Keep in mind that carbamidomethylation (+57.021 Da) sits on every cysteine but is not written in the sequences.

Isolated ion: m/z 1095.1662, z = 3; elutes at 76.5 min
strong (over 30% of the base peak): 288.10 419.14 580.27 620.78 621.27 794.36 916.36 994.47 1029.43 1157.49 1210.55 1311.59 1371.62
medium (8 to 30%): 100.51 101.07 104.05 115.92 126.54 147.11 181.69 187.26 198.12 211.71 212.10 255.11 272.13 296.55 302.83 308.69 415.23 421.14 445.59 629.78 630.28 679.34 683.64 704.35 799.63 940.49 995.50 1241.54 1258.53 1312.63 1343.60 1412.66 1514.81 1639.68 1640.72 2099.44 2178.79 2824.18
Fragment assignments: 147.11: y1 +K, 580.27: y5, 679.34: y6 +V, 794.36: y7 +D, 994.47: y9 +SL, 1210.55: y11 +SE, 1311.59: y12 +T, 272.13: b2 +DR, 916.36: b8, 1029.43: b9 +L, 1157.49: b10 +Q, 1258.53: b11 +T, 629.78: b11(2+), 1371.62: b12 +I, 415.23: y4-H2O, 255.11: b2-NH3, 1241.54: b11-NH3, 620.78: b11-H2O(2+), 621.27: b11-NH3(2+), 1343.60: b25-H2O(2+), 101.07: immonium Q, 104.05: immonium M, 630.28: b11(2+) isotope
First choice: DRPSESDELQTIQEDSAATSESLDVM[Oxidation]ASQK 90%
Modified residues: oxidation on M26; Molecular formula: C131H215N37O59S; Monoisotopic mass: 3282.4682 Da; Mass error: +2.6 ppm; Intensity explained: 52%; Protein: Myelin basic protein (MBP, P02686); Position in protein: 109-138; Observed mass: 3282.477 Da; Order taken from the database: D1-R2, P3-E8, Q13-A18, S20-E21, S22-L23, M26-Q29

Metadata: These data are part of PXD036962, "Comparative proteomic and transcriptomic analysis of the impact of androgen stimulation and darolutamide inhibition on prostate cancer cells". organism=Homo sapiens. VCaP cells lysed in 5% SDS, trypsin digestion (S-trap), high-pH reverse phase fractionation into 6 fractions, 2 h nanoLC-MS/MS on Q Exactive Plus, label-free quantification with MaxQuant. Sample details: strain: VCaP; material: prostate cancer cell line. The digestion used trypsin. These are HCD spectra acquired on Q Exactive Plus.